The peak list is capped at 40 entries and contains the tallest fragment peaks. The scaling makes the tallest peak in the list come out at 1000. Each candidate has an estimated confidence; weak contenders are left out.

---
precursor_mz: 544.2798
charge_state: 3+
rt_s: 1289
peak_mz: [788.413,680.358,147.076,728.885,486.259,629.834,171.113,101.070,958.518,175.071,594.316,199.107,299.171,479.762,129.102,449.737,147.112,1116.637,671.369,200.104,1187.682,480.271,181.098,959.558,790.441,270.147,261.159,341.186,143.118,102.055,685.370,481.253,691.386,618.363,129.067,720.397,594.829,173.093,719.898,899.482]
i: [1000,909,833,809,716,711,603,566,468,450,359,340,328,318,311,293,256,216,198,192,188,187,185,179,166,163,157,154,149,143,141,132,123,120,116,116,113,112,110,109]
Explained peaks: y14++ (680.358), a2 (147.076), y15++ (728.885), y15+++ (486.259), y13++ (629.834), internal-GL (171.113), internal-AG-CO (101.070), y9 (958.518), b2 (175.071), y12++ (594.316), internal-PT (199.107), y9++ (479.762), y1-H2O (129.102), y1 (147.112), internal-AAG (200.104), internal-PT-H2O (181.098), internal-GL-CO (143.118), Imm-E (102.055), internal-AG (129.067), internal-TA (173.093)
ID: SSPTAAGTPN(deam)KETAGLK
Probability: 0.90
Also possible: nothing close
Chemical formula: C68H115N19O27; Mass error: -2.1 ppm; Explained intensity: 67%; Protein's organism: Homo sapiens; Measured neutral mass: 1629.818 Da; Residues the ladder does not order: A6-T8, P9-L16

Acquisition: The biological source of the sample is Homo sapiens. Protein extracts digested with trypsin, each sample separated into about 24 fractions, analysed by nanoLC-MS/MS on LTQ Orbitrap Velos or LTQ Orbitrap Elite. Method used for fragmentation: HCD.